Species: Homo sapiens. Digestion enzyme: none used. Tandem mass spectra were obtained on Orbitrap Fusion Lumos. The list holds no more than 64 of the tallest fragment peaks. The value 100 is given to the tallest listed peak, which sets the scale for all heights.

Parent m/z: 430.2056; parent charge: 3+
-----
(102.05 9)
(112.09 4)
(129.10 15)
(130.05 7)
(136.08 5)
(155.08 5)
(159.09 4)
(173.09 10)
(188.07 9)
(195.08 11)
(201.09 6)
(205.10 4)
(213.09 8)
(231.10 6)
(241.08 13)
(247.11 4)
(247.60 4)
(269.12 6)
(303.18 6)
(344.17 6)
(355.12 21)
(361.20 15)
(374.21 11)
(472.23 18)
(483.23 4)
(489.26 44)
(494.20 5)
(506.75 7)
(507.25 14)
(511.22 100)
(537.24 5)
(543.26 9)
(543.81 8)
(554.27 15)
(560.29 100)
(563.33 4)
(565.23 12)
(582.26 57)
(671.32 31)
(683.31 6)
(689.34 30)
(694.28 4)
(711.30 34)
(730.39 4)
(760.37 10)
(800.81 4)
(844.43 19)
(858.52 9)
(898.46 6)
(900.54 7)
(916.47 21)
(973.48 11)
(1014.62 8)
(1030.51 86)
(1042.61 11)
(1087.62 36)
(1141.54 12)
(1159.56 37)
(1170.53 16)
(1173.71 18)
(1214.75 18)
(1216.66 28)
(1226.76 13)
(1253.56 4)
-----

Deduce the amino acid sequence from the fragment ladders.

The precursor m/z of 430.2056 at charge 3+ translates to a neutral mass of 1287.595 Da.

y series, C-terminal residue first, counted from water plus a proton (19.018):
y1 205.10: +186.08 = W
y2 361.20: +156.10 = R
y3 489.26: +128.06 = Q
y4 560.29: +71.03 = A
y5 689.34: +129.05 = E
y6 760.37: +71.03 = A
y7 916.47: +156.10 = R
y8 1030.51: +114.04 = N
y9 1159.56: +129.05 = E
MH+ - last y ion: 129.04 = E

Record: peptide EENRAEAQRW, matched; mass 1287.596 Da, calculated.

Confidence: 0.99
Fragment assignments: 102.05: a1; 112.09: imm R-NH3; 159.09: imm W; 173.09: int AE-CO; 201.09: int AE; 205.10: y1; 231.10: a2; 241.08: b2-H2O; 344.17: y2-NH3; 355.12: b3-H2O; 361.20: y2; 472.23: y3-NH3; 489.26: y3; 506.75: y8-H2O²⁺; 507.25: y8-NH3²⁺; 511.22: b4-H2O; 543.26: y4-NH3; 560.29: y4; 582.26: b5-H2O; 671.32: y5-H2O; 689.34: y5; 711.30: b6-H2O; 760.37: y6; 898.46: y7-H2O; 916.47: y7; 1030.51: y8; 1141.54: y9-H2O; 1159.56: y9